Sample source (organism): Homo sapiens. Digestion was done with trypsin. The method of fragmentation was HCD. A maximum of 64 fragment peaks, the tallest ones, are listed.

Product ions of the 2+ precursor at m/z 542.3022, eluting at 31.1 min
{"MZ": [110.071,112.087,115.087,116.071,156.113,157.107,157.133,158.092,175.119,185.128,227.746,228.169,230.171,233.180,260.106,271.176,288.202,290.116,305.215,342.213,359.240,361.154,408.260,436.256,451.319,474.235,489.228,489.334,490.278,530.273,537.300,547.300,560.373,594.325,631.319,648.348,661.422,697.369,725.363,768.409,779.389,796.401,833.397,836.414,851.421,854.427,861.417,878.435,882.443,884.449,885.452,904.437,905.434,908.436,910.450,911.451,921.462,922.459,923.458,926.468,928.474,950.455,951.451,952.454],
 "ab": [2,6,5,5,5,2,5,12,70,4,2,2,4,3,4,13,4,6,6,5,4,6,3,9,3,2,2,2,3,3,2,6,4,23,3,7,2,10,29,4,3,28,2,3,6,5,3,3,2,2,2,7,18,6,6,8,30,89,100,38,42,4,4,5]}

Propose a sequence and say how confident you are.
[TMTpro]-MTGMALR
Estimated confidence: near certain

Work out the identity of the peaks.
175.119 is y1 | 725.363 is b4 | 796.401 is b5 | 594.325 is b3 | 271.176 is y2-NH3 | 158.092 is y1-NH3 | 697.369 is a4 | 436.256 is b1 | 648.348 is y6 | 112.087 is imm. R-NH3 | 547.300 is y5 | 361.154 is internal TGMA | 290.116 is internal TGM | 305.215 is whole tag | 342.213 is y3-NH3 | 288.202 is y2 | 359.240 is y3 | 768.409 is a5 | 260.106 is internal GMA | 490.278 is y4 | 408.260 is a1 | 530.273 is y5-NH3 | 631.319 is y6-NH3 | 157.107 is y1-H2O | 537.300 is b2

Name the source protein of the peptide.
Mitochondrial dicarboxylate carrier (SLC25A10, Q9UBX3), residues 44 to 50.

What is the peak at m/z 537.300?
The annotation at m/z 537.300 is b2, which stands for the first 2 residues (MT), charge 1+.